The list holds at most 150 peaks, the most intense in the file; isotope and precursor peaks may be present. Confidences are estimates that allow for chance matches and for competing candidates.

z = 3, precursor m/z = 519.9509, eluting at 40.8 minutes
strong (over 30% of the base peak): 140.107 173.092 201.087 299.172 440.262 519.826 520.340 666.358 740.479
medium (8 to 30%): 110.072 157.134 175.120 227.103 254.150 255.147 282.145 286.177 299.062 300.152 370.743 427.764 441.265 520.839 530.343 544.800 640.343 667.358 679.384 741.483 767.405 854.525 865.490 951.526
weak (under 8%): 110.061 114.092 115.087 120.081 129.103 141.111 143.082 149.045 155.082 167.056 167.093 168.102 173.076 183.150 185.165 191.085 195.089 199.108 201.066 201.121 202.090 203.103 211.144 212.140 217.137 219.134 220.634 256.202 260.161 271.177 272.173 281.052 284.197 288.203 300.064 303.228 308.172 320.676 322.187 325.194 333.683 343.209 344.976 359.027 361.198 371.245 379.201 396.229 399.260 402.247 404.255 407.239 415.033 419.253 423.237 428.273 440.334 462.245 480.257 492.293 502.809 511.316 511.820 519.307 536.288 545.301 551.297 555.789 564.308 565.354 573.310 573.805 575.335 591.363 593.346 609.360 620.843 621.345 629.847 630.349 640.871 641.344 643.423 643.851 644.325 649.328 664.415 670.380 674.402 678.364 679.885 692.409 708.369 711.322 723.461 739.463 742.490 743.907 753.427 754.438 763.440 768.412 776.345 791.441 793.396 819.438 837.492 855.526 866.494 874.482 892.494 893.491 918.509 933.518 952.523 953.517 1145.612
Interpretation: AEVLGHK[Propionyl]TPEPAPR
How sure: 90%
Calculated monoisotopic mass: 1556.8311 Da
Error: -0.1 ppm
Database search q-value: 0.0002
Precursor neutral mass: 1556.831 Da
Annotated peaks: immonium H (110.072), int GH-CO (167.093), a2+ (173.092), y1+ (175.120), int GH (195.089), int TP (199.108), b2+ (201.087), b2+ iso1 (202.090), y4++ (220.634), int PE (227.103), y2-NH3+ (255.147), y2+ (272.173), b3-H2O+ (282.145), int K[Propionyl]T (286.177), b3+ (300.152), int LGH (308.172), int HK[Propionyl] (322.187), y6++ (333.683), y3+ (343.209), b7++ (396.229), int VLGH (407.239), y4-NH3+ (423.237), y4+ (440.262), y4+ iso1 (441.265), int GHK[Propionyl]T (480.257), int LGHK[Propionyl] (492.293), y9-NH3++ (536.288), y9++ (544.800), y9++ iso1 (545.301), y5-H2O+ (551.297), y10-H2O++ (564.308), y10++ (573.310), y11-H2O++ (620.843), y11-H2O++ iso1 (621.345), y11++ (629.847), y11++ iso1 (630.349), b12++ (643.851), y6-NH3+ (649.328), y6+ (666.358), y6+ iso1 (667.358), y12-H2O++ (670.380), y12++ (679.384), y12++ iso1 (679.885), y13++ (743.907), y7+ (767.405), y7+ iso1 (768.412), b7+ (791.441), b8-H2O+ (874.482), b8+ (892.494), b8+ iso1 (893.491), y8-H2O+ (933.518), y8+ (951.526), y8+ iso1 (952.523), y10+ (1145.612)

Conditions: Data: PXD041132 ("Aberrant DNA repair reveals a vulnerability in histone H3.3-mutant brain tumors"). The origin of the sample is Homo sapiens. Sample details: strain: U2OS; material: cells (histone gel bands from total extract). Proteins were digested with trypsin. Spectra from Q Exactive HF, fragmentation method HCD.